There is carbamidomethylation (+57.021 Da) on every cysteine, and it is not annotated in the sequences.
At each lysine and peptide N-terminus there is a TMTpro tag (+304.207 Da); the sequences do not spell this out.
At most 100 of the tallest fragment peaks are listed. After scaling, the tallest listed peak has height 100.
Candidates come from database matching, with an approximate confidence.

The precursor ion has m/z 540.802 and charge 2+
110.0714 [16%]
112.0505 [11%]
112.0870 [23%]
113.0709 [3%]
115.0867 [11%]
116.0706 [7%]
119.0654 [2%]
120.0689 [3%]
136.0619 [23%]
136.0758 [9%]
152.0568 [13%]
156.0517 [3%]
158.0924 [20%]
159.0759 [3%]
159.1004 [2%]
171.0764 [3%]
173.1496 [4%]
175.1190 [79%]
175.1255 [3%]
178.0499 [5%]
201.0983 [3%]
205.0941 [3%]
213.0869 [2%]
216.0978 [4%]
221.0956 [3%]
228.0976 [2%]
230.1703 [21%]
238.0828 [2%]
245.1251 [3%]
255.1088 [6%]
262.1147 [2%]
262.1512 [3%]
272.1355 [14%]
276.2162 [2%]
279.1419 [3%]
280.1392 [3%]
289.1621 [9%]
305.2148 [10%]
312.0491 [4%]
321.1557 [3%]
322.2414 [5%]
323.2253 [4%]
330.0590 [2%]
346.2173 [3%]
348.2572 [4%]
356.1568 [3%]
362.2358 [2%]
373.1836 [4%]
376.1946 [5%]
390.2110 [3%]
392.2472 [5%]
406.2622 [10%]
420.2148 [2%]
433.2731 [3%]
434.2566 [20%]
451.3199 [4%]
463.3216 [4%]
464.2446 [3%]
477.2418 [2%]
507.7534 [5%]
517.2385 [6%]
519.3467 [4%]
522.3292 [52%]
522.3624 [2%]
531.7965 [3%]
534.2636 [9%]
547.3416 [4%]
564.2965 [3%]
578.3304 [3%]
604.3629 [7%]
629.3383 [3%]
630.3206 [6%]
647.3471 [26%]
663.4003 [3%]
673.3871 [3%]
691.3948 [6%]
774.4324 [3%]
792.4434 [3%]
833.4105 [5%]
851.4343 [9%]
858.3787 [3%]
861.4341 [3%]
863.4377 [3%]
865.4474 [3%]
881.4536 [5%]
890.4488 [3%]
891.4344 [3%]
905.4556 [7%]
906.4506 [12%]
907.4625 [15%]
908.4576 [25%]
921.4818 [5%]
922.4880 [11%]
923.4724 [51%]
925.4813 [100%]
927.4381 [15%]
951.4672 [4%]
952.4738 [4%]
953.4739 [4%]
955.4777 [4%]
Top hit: EIGSTNR [firm]
Modified residues: only the fixed ones
Molecular formula: C38[13C]7H78N12[15N]2O16
Theoretical neutral mass: 1079.5896 Da
Matched intensity: 32%
Protein: tRNA (uracil-5-)-methyltransferase homolog A (TRMT2A, Q8IZ69)
Location: 201-207
Organism: Homo sapiens
Annotation: {"112.0870": "immonium R-17", "158.0924": "y1-17", "175.1190": "y1", "272.1355": "y2-17", "289.1621": "y2", "305.2148": "intact tag", "373.1836": "y3-17", "390.2110": "y3", "406.2622": "a1", "434.2566": "b1", "477.2418": "y4", "517.2385": "y5-17", "519.3467": "a2", "531.7965": "precursor-18^2", "534.2636": "y5", "547.3416": "b2", "604.3629": "b3", "629.3383": "y6-18", "630.3206": "y6-17", "647.3471": "y6", "663.4003": "a4", "673.3871": "b4-18", "691.3948": "b4", "774.4324": "b5-18", "792.4434": "b5"}

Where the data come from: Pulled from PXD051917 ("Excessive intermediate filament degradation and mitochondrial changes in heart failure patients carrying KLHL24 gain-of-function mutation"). The sample derives from Homo sapiens. Proteolytic enzyme: trypsin. Instrument = Orbitrap Exploris 480; fragmentation = HCD.